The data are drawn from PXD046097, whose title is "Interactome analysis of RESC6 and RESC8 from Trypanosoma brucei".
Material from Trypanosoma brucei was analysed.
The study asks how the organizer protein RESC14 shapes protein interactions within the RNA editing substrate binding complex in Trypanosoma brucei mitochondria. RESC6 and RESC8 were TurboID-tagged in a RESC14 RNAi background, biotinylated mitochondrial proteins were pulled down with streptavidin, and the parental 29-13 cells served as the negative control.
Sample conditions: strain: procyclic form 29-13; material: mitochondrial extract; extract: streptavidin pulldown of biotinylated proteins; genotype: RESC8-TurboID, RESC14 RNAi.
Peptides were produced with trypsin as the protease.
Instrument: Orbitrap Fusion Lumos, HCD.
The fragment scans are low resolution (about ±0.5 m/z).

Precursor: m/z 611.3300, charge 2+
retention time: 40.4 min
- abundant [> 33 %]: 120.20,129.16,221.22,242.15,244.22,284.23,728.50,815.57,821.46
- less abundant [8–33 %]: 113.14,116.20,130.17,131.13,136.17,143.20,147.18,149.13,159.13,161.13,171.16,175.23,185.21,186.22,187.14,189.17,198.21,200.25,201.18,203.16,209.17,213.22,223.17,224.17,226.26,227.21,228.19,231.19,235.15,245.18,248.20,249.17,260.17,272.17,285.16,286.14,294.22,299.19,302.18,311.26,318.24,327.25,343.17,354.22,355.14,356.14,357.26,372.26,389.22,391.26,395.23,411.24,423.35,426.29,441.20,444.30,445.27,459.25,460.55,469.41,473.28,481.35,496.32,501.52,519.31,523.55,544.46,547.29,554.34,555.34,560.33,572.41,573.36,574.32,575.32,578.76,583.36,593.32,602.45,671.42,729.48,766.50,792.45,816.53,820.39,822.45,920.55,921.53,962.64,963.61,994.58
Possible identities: {"ASTFSGVQSLPK": 0.99}
PTMs: none; Elemental formula: C54H88N14O18; Error: +4.4 ppm; Intensity explained: 37%; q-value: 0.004; Source protein: Mitochondrial RNA binding protein 1 (Tb11.55.0009, Q386Y3); Protein positions: 20-31; Protein's organism: Trypanosoma brucei; Measured neutral mass: 1220.645 Da; Residues the ladder does not order: A1-S2, S9-L10
Ions assigned: 244.22 = y2, 815.57 = y8, 242.15 = b3-H2O, 120.20 = immonium F, 728.50 = y7, 129.16 = y1-H2O, 816.53 = y8 isotope, 147.18 = y1, 962.64 = y9, 572.41 = y5, 131.13 = a2, 159.13 = b2, 226.26 = y2-H2O, 444.30 = y4, 554.34 = y5-H2O, 963.61 = y9 isotope, 426.29 = y4-H2O, 729.48 = y7 isotope, 671.42 = y6, 602.45 = prec-H2O^2, 389.22 = b4-H2O, 260.17 = b3